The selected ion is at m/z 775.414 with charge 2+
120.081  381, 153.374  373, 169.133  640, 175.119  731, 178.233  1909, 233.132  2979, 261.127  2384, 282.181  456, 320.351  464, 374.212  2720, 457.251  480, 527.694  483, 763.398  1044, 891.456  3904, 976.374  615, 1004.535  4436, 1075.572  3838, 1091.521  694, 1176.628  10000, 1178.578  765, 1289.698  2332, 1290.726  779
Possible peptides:
  M[+15.9949]LLTALQSTSEALR - 99%
Share of listed intensity explained: 82%; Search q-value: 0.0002; Protein: LOW QUALITY PROTEIN: importin-5-like (LOC113492859, A0A7E5VDK5); Location: 185-198; Protein's organism: Trichoplusia ni; Measured neutral mass: 1548.813 Da
Fragment ions: 175.12 = y1 | 763.40 = y7 | 891.46 = y8 | 1004.54 = y9 | 1075.57 = y10 | 1176.63 = y11 | 1289.70 = y12 | 261.13 = b2 | 374.21 = b3 | 457.25 = b4-H2O | 233.13 = a2

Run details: The study's record names Spodoptera frugiperda and Trichoplusia ni. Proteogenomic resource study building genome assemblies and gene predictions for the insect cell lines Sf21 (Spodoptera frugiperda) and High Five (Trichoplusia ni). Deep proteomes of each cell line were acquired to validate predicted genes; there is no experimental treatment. Experimental condition: strain: High Five; material: cells; extract: tryptic peptides, high pH reversed-phase prefractionated; method: MaxQuant Andromeda peak list, HCD FTMS. Digested with trypsin. The software merged each recognised isotope cluster into one peak at charge 1.